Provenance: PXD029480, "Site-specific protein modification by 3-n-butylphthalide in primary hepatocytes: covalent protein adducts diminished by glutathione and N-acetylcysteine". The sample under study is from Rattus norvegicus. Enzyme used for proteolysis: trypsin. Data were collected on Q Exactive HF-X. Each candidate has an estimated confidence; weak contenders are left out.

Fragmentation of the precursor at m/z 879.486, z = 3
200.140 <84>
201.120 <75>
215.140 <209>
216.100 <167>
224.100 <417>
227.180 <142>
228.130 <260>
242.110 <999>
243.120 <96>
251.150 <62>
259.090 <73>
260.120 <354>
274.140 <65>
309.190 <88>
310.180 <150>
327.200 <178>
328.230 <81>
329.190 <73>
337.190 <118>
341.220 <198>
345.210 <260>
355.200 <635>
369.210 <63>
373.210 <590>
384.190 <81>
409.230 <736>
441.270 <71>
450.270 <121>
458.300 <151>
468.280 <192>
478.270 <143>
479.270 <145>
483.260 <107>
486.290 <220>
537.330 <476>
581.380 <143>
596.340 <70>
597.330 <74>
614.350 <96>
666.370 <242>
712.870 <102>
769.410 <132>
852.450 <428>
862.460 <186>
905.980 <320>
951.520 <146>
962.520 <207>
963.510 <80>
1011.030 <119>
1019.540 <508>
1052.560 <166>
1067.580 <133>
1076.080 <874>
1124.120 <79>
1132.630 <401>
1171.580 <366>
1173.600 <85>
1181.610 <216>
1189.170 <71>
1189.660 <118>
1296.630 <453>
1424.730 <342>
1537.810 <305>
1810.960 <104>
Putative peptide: GTTLIINLSSVLKDETVWEKPHR, probability 99%
Mods: none
Elemental formula: C118H194N32O36
Cleavages seen: 17 of 22
Observed mass: 2635.436 Da
Peak identities:
200.140 <84> "?"
201.120 <75> "?"
215.140 <209> "internal-TL"
216.100 <167> "?"
224.100 <417> "?"
227.180 <142> "?"
228.130 <260> "?"
242.110 <999> "b3-18"
243.120 <96> "?"
251.150 <62> "?"
259.090 <73> "?"
260.120 <354> "b3"
274.140 <65> "internal-SSV"
309.190 <88> "?"
310.180 <150> "?"
327.200 <178> "?"
328.230 <81> "?"
329.190 <73> "?"
337.190 <118> "?"
341.220 <198> "internal-IIN"
345.210 <260> "?"
355.200 <635> "b4-18"
369.210 <63> "?"
373.210 <590> "b4"
384.190 <81> "?"
409.230 <736> "y3"
441.270 <71> "?"
450.270 <121> "?"
458.300 <151> "a5"
468.280 <192> "b5-18"
478.270 <143> "?"
479.270 <145> "?"
483.260 <107> "?"
486.290 <220> "b5"
537.330 <476> "y4"
581.380 <143> "?"
596.340 <70> "?"
597.330 <74> "?"
614.350 <96> "?"
666.370 <242> "y5"
712.870 <102> "y11(2+)"
769.410 <132> "y12(2+)"
852.450 <428> "y6"
862.460 <186> "y14(2+)"
905.980 <320> "y15(2+)"
951.520 <146> "y7"
962.520 <207> "y16(2+)"
963.510 <80> "?"
1011.030 <119> "y17-17(2+)"
1019.540 <508> "y17(2+)"
1052.560 <166> "y8"
1067.580 <133> "y18-17(2+)"
1076.080 <874> "y18(2+)"
1124.120 <79> "y19-17(2+)"
1132.630 <401> "y19(2+)"
1171.580 <366> "?"
1173.600 <85> "?"
1181.610 <216> "y9"
1189.170 <71> "y20(2+)"
1189.660 <118> "?"
1296.630 <453> "y10"
1424.730 <342> "y11"
1537.810 <305> "y12"
1810.960 <104> "y15"